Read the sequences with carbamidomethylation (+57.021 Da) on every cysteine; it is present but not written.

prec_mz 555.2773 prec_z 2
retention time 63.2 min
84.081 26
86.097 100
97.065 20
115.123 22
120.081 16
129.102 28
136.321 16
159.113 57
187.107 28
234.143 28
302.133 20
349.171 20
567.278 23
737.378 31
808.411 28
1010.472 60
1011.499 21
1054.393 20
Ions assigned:
mz,ion
234.14,y2
349.17,y3
567.28,y5
737.38,y7
808.41,y8
1010.47,y10
187.11,b2
302.13,b3
129.10,y1-H2O
159.11,a2
84.08,Imm-K-NH3
86.10,Imm-L/I
120.08,Imm-F
Call: VSDAGLFADSK - 99%
Modifications: none
Theoretical neutral mass: 1108.5401 Da
Mass error: -0.0 ppm
Cleavages seen: 7 of 10
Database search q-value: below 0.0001
From protein: Trehalase (CHLRE_03g195600v5, A0A2K3DYM1)
Location: 28-38
Taxon: Chlamydomonas reinhardtii
Measured neutral mass: 1108.540 Da
Residues the ladder does not order: G5-L6, F7-A8, S10-K11

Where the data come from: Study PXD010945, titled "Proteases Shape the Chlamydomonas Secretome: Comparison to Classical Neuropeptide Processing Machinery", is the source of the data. Taxon: Chlamydomonas reinhardtii. Experimental condition: material: soluble secretome of mating gametes; extract: SDS-PAGE gel slice, tryptic digest. Digestion was done with trypsin. The peptides were measured on Orbitrap Fusion.